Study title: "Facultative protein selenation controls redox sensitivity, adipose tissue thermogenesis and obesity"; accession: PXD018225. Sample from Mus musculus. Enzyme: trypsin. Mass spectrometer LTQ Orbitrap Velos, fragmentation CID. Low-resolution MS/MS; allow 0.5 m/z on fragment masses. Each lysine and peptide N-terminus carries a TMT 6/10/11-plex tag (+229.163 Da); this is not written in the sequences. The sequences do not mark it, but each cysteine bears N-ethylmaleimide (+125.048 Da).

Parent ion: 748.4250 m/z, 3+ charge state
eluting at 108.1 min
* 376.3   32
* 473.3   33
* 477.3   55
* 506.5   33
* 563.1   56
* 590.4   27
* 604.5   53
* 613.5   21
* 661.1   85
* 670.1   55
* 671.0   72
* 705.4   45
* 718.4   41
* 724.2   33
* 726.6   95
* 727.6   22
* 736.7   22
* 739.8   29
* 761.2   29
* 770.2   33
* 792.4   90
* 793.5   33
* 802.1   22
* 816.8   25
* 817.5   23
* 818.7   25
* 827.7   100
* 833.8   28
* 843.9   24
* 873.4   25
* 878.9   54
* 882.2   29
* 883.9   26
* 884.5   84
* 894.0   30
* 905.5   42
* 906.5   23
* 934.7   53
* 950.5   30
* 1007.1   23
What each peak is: 376.3 y1 +K | 477.3 y2 +T | 590.4 y3 +I | 705.4 y4 +D | 792.4 y5 +S | 905.5 y6 +L | 739.8 y11 2+ | 506.5 b8 2+ | 563.1 b9 2+ +I | 613.5 b10 2+ +T | 670.1 b11 2+ +L | 726.6 b12 2+ +L | 770.2 b13 2+ +S | 827.7 b14 2+ +D | 934.7 b16 2+ +IT | 883.9 b15 2+ or y14-H2O 2+ | 793.5 y5 isotope | 906.5 y6 isotope
Rank 1: N(deam)GGLGHMNITLLSDITK, tentative, 60%; else NGGLGHMN(deam)ITLLSDITK, doubtful, 35%
The doubt is over which residue is modified.